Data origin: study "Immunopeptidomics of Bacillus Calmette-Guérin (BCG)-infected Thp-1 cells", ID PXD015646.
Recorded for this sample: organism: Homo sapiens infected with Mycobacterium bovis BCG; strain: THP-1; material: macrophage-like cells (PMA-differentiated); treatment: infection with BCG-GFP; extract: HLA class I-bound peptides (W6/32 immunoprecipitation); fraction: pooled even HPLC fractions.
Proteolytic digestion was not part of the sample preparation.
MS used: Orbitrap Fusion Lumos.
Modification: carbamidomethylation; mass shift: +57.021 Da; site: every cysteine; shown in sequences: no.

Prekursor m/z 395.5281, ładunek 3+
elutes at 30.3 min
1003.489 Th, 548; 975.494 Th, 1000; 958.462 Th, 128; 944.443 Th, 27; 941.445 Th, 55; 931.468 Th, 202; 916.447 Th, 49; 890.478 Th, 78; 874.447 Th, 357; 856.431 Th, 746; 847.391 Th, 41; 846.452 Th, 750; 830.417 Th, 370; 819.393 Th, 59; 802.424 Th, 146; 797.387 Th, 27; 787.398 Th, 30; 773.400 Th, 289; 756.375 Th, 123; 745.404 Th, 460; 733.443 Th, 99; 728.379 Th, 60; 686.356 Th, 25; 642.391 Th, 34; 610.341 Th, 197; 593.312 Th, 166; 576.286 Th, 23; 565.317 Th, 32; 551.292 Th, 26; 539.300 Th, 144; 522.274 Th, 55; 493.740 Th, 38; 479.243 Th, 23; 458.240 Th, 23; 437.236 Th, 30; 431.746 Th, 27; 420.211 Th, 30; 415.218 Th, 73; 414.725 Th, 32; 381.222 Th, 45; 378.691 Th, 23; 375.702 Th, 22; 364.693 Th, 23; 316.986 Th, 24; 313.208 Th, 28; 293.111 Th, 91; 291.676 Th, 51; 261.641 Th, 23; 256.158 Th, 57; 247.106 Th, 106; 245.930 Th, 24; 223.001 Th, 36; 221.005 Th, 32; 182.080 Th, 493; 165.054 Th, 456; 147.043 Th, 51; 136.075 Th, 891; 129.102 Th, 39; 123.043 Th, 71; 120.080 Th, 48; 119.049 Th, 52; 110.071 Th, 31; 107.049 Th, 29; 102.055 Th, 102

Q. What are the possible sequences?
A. RPREAYTEY
How sure: 0.99

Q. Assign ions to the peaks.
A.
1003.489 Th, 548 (b(8)); 975.494 Th, 1000 (a(8)); 958.462 Th, 128 (none); 944.443 Th, 27 (none); 941.445 Th, 55 (none); 931.468 Th, 202 (none); 916.447 Th, 49 (none); 890.478 Th, 78 (none); 874.447 Th, 357 (b(7)); 856.431 Th, 746 (b(7)-H2O); 847.391 Th, 41 (none); 846.452 Th, 750 (a(7)); 830.417 Th, 370 (none); 819.393 Th, 59 (none); 802.424 Th, 146 (none); 797.387 Th, 27 (none); 787.398 Th, 30 (none); 773.400 Th, 289 (b(6)); 756.375 Th, 123 (b(6)-NH3); 745.404 Th, 460 (a(6)); 733.443 Th, 99 (none); 728.379 Th, 60 (none); 686.356 Th, 25 (none); 642.391 Th, 34 (none); 610.341 Th, 197 (b(5)); 593.312 Th, 166 (b(5)-NH3); 576.286 Th, 23 (none); 565.317 Th, 32 (none); 551.292 Th, 26 (none); 539.300 Th, 144 (b(4)); 522.274 Th, 55 (b(4)-NH3); 493.740 Th, 38 (none); 479.243 Th, 23 (none); 458.240 Th, 23 (none); 437.236 Th, 30 (none); 431.746 Th, 27 (none); 420.211 Th, 30 (none); 415.218 Th, 73 (none); 414.725 Th, 32 (none); 381.222 Th, 45 (none); 378.691 Th, 23 (b(6)-NH3++); 375.702 Th, 22 (none); 364.693 Th, 23 (none); 316.986 Th, 24 (none); 313.208 Th, 28 (none); 293.111 Th, 91 (y(2)-H2O); 291.676 Th, 51 (none); 261.641 Th, 23 (b(4)-NH3++); 256.158 Th, 57 (none); 247.106 Th, 106 (none); 245.930 Th, 24 (none); 223.001 Th, 36 (none); 221.005 Th, 32 (none); 182.080 Th, 493 (y(1)); 165.054 Th, 456 (none); 147.043 Th, 51 (none); 136.075 Th, 891 (imm Y); 129.102 Th, 39 (none); 123.043 Th, 71 (none); 120.080 Th, 48 (none); 119.049 Th, 52 (none); 110.071 Th, 31 (none); 107.049 Th, 29 (none); 102.055 Th, 102 (imm E)

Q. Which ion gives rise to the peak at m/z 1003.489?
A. The annotation at m/z 1003.489 is b(8), which stands for the first 8 residues (RPREAYTE), charge 1+.

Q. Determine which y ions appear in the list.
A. y1.

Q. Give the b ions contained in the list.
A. b4, b5, b6, b7 and b8.

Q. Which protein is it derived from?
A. VPS9 domain-containing protein 1 (VPS9D1, Q9Y2B5, Homo sapiens), residues 31 to 39.